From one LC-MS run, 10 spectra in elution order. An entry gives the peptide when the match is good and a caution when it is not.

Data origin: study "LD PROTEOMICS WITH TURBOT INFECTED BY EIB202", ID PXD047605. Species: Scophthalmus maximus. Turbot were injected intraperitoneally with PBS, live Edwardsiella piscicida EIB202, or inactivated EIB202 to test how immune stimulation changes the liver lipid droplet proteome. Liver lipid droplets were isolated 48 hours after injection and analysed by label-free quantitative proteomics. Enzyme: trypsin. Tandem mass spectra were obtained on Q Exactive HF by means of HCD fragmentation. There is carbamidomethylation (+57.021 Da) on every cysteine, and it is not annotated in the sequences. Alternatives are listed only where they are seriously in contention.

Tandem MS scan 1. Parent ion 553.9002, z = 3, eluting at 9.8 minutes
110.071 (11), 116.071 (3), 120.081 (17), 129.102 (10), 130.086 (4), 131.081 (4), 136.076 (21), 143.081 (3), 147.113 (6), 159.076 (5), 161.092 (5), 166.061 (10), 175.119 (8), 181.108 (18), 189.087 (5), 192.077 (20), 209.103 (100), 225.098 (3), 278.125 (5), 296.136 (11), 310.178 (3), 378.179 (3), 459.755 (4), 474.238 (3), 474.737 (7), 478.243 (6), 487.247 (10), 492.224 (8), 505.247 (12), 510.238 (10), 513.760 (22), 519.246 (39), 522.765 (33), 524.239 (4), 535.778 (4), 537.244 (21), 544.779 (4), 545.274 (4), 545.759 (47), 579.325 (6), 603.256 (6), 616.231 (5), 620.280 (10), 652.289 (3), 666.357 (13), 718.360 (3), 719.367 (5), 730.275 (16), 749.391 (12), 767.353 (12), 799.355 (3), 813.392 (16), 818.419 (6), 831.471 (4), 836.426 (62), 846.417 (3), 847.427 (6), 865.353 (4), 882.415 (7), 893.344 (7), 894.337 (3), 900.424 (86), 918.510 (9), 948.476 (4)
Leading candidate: DRDNDNYFQNCAK, probability 90%
Fragment assignments: 136.076: imm(Y) | 120.081: imm(F) | 730.275: b6 | 767.353: y6 | 620.280: y5 | 129.102: y1-H2O | 492.224: y4 | 893.344: b7 | 603.256: y5-NH3 | 147.113: y1 | 616.231: b5 | 130.086: y1-NH3 | 378.179: y3
Further peaks fit a co-eluting peptide: AHSM[Oxidation]SGFSLR [z=2] - 175.119: y1 | 209.103: b2 | 296.136: b3 | 579.325: y5 | 666.357: y6 | 813.392: y7 | 900.424: y8

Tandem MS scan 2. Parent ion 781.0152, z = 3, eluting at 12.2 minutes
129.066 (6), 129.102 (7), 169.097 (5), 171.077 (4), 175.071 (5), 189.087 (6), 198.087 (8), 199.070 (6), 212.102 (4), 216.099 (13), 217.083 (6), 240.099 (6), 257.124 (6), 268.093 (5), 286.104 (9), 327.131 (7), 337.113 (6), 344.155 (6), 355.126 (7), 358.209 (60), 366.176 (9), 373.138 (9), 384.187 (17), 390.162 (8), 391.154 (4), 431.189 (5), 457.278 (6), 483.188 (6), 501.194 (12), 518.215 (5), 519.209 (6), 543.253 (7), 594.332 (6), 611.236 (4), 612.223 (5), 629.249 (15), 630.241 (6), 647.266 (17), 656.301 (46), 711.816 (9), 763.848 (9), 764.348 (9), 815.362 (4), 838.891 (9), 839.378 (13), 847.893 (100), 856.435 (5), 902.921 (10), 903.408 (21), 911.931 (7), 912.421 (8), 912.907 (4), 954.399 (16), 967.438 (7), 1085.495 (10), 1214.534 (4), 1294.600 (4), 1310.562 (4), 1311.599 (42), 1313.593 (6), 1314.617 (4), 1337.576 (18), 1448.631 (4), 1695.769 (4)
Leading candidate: ESSSQQPASQPEGGDFDHVPNK, probability 99%
Fragment assignments: 847.893: y16^2+ | 358.209: y3 | 656.301: y12^2+ | 1311.599: y12 | 903.408: y17-NH3^2+ | 384.187: internal QPAS | 647.266: b6 | 629.249: b6-H2O | 839.378: y16-NH3^2+ | 216.099: internal SQ | 501.194: b5-H2O | 1085.495: y10 | 902.921: y17-H2O^2+ | 711.816: y13-NH3^2+ | 764.348: y14^2+ iso1 | 286.104: b3-H2O | 373.138: b4-H2O | 763.848: y14^2+ | 838.891: y16-H2O^2+ | 198.087: internal SQ-H2O | 390.162: internal SSSQ | 911.931: y17^2+ | 129.102: y1-H2O | 967.438: y18-NH3^2+ | 543.253: y10^2+ | 189.087: a2 | 519.209: b5 | 594.332: y5 | 457.278: y4 | 344.155: internal SQQ | 199.070: b2-H2O | 257.124: internal QQ | 217.083: b2 | 630.241: b6-NH3 | 169.097: internal PA | 175.071: internal SS | 856.435: y7 | 431.189: internal SSQQ | 815.362: b8 | 1214.534: y11 | 212.102: internal PN

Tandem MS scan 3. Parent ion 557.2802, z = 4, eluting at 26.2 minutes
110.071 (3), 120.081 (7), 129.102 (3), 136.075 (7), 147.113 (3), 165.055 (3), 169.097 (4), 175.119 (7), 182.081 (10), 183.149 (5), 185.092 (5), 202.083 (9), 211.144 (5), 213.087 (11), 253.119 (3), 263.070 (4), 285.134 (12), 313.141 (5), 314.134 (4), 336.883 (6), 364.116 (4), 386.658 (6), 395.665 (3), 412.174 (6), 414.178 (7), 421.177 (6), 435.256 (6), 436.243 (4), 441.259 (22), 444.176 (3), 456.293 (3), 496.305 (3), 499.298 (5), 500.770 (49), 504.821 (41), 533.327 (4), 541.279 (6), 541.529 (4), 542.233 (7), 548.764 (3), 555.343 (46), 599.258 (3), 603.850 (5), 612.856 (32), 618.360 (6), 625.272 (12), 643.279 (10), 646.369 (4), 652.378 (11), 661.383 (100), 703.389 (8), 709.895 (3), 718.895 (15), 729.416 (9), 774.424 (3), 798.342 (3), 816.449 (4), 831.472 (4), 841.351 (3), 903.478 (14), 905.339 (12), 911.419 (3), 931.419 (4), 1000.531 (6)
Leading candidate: FHEQTM[Oxidation]DPDTPASLRPVLR, probability 99%
Fragment assignments: 661.383: y12^2+ | 555.343: y10^2+ | 504.821: y9^2+ | 612.856: y11^2+ | 441.259: y12^3+ | 718.895: y13^2+ | 905.339: b7 | 285.134: b2 | 625.272: b5-H2O | 652.378: y12-H2O^2+ | 213.087: internal DP | 643.279: b5 | 414.178: b3 | 120.081: imm(F) | 175.119: y1 | 542.233: b4 | 386.658: b6-H2O^2+ | 541.279: p-CH4SO^4+ | 336.883: y9^3+ | 185.092: internal DP-CO | 603.850: y11-H2O^2+ | 313.141: b5-H2O^2+ | 314.134: internal PDT | 541.529: p-CH4SO^4+ iso1 | 169.097: internal PA | 364.116: internal TM[Oxidation]D | 263.070: internal M[Oxidation]D | 911.419: b16-H2O^2+ | 496.305: y9-NH3^2+ | 709.895: y13-H2O^2+ | 841.351: b7-CH4SO | 110.071: imm(H) | 456.293: y8^2+ | 444.176: b7-H2O^2+ | 395.665: b6^2+
Further peaks fit a co-eluting peptide: EGGPAGFGGPLR [z=2] - 499.298: y5 | 646.369: y6 | 703.389: y7 | 774.424: y8

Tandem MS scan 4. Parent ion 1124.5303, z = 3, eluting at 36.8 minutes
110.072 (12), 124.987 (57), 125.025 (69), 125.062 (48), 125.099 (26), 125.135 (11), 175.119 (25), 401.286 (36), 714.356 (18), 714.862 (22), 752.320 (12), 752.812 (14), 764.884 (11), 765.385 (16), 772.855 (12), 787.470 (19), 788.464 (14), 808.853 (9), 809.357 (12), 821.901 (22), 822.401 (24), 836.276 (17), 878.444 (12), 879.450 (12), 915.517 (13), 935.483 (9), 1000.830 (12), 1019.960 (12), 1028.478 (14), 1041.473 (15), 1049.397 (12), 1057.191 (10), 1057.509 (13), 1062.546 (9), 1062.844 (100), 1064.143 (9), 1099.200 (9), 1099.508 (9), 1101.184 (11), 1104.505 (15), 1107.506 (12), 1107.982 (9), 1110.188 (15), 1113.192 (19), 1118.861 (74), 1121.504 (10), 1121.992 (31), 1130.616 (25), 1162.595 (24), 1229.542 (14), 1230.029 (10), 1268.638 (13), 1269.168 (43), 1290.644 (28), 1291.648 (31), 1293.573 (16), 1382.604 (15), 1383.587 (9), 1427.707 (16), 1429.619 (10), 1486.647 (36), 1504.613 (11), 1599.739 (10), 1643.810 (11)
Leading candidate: ADGETCSDGRPTQQLINTHCSQQGTLDILR, probability 90%
Fragment assignments: 1118.861: p-NH3^3+ | 401.286: y3 | 1291.648: y11 iso1 | 1290.644: y11 | 1130.616: y10 | 175.119: y1 | 822.401: y14^2+ iso1 | 714.862: y12^2+ iso1 | 821.901: y14^2+ | 787.470: y7 | 714.356: y12^2+ | 836.276: b8 | 765.385: y13^2+ iso1 | 1427.707: y12 | 1041.473: b19^2+ | 915.517: y8 | 1268.638: y22^2+ | 110.072: imm(H) | 752.320: b14^2+ | 878.444: y15^2+ | 1049.397: b10 | 809.357: b15^2+ iso1 | 764.884: y13^2+ | 1121.504: b20^2+ | 808.853: b15^2+

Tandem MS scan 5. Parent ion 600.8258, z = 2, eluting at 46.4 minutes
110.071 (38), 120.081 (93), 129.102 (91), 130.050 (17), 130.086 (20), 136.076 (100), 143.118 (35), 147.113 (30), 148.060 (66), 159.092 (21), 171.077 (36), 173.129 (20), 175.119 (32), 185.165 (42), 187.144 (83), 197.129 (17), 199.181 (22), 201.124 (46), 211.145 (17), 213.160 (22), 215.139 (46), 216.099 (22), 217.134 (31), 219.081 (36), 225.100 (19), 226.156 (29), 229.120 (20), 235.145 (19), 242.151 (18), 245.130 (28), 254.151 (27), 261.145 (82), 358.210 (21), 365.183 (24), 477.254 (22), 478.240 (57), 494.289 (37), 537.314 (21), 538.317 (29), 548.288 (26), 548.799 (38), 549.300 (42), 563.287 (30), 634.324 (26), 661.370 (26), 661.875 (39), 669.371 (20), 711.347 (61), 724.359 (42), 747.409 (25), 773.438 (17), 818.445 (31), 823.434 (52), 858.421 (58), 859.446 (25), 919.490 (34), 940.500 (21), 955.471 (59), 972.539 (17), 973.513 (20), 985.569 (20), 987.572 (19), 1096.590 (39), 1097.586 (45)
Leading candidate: AALEAAGGTVVLE, probability 60%
Fragment assignments: 261.145: y2 | 148.060: y1 | 823.434: b10-H2O | 724.359: b9-H2O | 940.500: b11 | 130.050: y1-H2O

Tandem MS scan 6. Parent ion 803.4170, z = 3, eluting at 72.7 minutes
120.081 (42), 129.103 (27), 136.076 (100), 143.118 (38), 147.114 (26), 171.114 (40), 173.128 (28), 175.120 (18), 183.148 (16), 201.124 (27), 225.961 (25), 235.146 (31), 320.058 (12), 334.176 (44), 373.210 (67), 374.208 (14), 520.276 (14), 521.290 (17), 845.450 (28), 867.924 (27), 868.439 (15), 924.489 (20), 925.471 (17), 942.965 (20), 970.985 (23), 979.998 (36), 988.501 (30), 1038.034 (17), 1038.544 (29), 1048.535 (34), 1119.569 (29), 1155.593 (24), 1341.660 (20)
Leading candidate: VAYVQLAQGHTFTFPDIFPEK, probability 90%
Fragment assignments: 136.076: imm(Y) | 373.210: y3 | 334.176: b3 | 120.081: imm(F) | 171.114: b2 | 143.118: a2 | 979.998: y17-NH3^2+ | 988.501: y17^2+ | 1038.544: y18^2+ iso1 | 1119.569: y19^2+ | 845.450: y7 | 129.103: y1-H2O | 867.924: y15^2+ | 147.114: y1 | 1341.660: y11 | 1038.034: y18^2+ | 520.276: y4

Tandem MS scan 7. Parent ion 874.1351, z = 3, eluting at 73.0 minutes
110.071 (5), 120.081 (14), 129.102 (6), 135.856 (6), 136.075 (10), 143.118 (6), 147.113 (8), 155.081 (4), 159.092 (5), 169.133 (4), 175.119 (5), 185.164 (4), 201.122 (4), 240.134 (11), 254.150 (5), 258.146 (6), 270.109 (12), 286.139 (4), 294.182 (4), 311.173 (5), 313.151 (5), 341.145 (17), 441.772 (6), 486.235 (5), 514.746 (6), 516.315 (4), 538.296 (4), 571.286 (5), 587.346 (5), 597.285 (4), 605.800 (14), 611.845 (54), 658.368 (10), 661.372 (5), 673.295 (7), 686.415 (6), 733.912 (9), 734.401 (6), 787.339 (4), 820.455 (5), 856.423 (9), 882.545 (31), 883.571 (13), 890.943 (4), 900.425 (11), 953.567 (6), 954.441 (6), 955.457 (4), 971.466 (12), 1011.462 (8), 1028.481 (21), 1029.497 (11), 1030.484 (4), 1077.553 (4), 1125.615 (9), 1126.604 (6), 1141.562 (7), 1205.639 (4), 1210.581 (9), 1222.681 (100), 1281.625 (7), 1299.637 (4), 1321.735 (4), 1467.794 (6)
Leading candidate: ADVNCLNLAGLSAVPGDAPVVAINAAK, probability 99%
Fragment assignments: 1222.681: y13 | 611.845: y13^2+ | 882.545: y9 | 1028.481: b10 | 341.145: internal PGDA | 971.466: b9 | 270.109: internal PGD | 900.425: b8 | 1210.581: b12-H2O | 1125.615: y12 | 1011.462: b10-NH3 | 147.113: y1 | 1281.625: b13-H2O | 673.295: b6 | 1141.562: b11 | 129.102: y1-H2O | 954.441: b9-NH3 | 686.415: y7 | 953.567: y10 | 258.146: a3 | 441.772: y9^2+ | 661.372: y14^2+ | 587.346: y6 | 254.150: internal VPG | 1321.735: y14 | 294.182: y6^2+ | 1299.637: b13 | 787.339: b7 | 155.081: internal PG | 286.139: b3 | 516.315: y5 | 201.122: y2-NH3 | 1205.639: y13-NH3

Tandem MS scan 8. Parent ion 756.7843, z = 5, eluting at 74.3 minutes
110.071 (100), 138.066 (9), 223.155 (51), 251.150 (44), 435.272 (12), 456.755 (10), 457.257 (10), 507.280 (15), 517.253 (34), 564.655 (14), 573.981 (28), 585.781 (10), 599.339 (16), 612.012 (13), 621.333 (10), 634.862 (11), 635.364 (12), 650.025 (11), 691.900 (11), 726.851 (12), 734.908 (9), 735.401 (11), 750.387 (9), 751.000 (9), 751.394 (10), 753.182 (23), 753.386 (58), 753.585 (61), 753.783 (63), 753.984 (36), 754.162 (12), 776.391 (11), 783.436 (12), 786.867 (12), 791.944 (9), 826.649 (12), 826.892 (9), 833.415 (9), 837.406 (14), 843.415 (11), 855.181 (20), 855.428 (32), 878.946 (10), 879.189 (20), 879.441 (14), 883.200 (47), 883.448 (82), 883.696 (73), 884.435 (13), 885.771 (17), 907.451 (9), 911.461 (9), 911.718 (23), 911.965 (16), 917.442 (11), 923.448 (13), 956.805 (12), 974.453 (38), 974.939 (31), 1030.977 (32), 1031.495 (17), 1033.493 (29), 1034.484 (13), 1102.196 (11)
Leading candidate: HILLGSGPHTLAALSNHLDFLWTDHPEADADLFR, probability 90%
Fragment assignments: 110.071: imm(H) | 753.783: p-NH3^5+ iso2 | 753.585: p-NH3^5+ iso1 | 753.386: p-NH3^5+ | 223.155: a2 | 251.150: b2 | 974.453: y16^2+ | 753.984: p-NH3^5+ iso3 | 517.253: y9^2+ | 1030.977: y17^2+ | 1033.493: y9 | 573.981: b17^3+ | 753.182: p-H2O^5+ | 599.339: b12^2+ | 507.280: b10^2+ | 435.272: y3 | 783.436: b16-NH3^2+ | 786.867: y13^2+ | 956.805: y25^3+ | 635.364: b13^2+ iso1 | 634.862: b13^2+ | 650.025: b19^3+ | 843.415: y14^2+ | 621.333: y5 | 585.781: y10^2+ | 457.257: b9^2+ iso1 | 456.755: b9^2+ | 791.944: b16^2+ | 734.908: b15^2+

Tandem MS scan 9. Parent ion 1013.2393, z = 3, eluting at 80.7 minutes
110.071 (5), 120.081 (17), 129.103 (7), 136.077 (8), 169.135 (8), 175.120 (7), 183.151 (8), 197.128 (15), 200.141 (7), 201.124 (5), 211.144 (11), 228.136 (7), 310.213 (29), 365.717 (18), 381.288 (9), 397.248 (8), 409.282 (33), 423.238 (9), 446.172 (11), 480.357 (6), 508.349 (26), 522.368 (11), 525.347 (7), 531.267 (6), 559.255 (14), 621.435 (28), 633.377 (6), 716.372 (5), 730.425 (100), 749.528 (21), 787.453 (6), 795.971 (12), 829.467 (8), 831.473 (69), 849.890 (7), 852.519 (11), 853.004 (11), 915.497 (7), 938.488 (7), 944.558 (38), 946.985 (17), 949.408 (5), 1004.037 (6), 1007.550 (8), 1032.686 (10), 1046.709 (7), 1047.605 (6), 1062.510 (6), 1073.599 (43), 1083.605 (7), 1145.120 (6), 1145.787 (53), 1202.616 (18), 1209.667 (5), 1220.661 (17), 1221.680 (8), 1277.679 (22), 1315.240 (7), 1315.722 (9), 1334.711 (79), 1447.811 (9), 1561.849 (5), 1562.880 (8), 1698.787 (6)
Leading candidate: VPLVVLKPSVLPSM[Oxidation]NLGGFEITPPITFR, probability 99%
Fragment assignments: 730.425: y6 | 1334.711: y12 | 831.473: y7 | 1145.787: b11 | 1073.599: y9 | 944.558: y8 | 409.282: b4 | 310.213: b3 | 621.435: b6 | 508.349: b5 | 1277.679: y11 | 749.528: b7 | 365.717: y6^2+ | 1220.661: y10 | 946.985: y17^2+ | 120.081: imm(F) | 197.128: b2 | 559.255: internal PSM[Oxidation]NL | 795.971: b15^2+ | 211.144: internal PL | 522.368: internal PLVVL | 852.519: b16^2+ | 446.172: internal PSM[Oxidation]N | 1032.686: b10 | 381.288: a4 | 423.238: y3 | 1447.811: y13 | 183.151: internal PL-CO | 397.248: internal PSVL | 169.135: a2 | 1007.550: p-NH3^3+ | 200.141: internal NL-CO | 175.120: y1 | 228.136: internal NL | 1315.240: y24^2+ | 787.453: b15-NH3^2+ | 1047.605: b20^2+ | 633.377: y5 | 1145.120: y21^2+ | 480.357: a5 | 1561.849: y14

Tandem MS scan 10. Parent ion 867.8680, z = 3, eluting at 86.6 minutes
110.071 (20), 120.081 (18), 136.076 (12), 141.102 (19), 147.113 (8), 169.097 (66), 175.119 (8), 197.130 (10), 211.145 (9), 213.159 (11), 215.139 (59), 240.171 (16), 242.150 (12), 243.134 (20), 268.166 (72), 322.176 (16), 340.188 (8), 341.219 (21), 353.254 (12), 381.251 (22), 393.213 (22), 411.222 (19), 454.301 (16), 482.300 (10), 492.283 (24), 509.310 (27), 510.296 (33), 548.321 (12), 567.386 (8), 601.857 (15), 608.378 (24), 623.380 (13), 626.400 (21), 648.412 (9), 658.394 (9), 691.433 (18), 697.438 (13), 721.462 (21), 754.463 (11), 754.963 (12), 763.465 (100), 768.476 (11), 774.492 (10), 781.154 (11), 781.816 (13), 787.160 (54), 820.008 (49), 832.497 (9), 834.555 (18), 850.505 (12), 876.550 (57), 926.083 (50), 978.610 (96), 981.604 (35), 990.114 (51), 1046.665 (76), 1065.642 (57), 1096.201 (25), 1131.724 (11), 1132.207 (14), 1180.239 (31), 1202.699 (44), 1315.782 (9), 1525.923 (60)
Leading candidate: ELPAVLQVLLPLLHSPLAAPLIQR, probability 99%
Fragment assignments: 763.465: y14^2+ | 978.610: y9 | 1046.665: y19^2+ | 268.166: internal PAV | 169.097: internal PA | 1525.923: y14 | 215.139: a2 | 876.550: y16^2+ | 1065.642: y10 | 787.160: y22^3+ | 990.114: y18^2+ | 926.083: y17^2+ | 820.008: y15^2+ | 1202.699: y11 | 981.604: y18-NH3^2+ | 510.296: b5 | 1180.239: y22^2+ | 509.310: internal PAVLQ | 1096.201: y20^2+ | 492.283: b5-H2O | 608.378: internal PAVLQV | 381.251: internal LPAV | 393.213: b4-H2O | 341.219: internal VLQ | 626.400: y5 | 110.071: imm(H) | 243.134: b2 | 411.222: b4 | 141.102: internal PA-CO | 322.176: b3-H2O | 454.301: internal LQVL | 601.857: y11^2+ | 697.438: y6 | 623.380: b6 | 754.963: y14-H2O^2+ iso1 | 242.150: internal LQ | 548.321: internal PLLHS | 850.505: b8 | 213.159: internal VL | 754.463: y14-H2O^2+ | 1131.724: y21^2+ | 768.476: y7 | 482.300: a5 | 658.394: y12^2+ | 211.145: internal LP | 832.497: b8-H2O | 1315.782: y12 | 175.119: y1 | 340.188: b3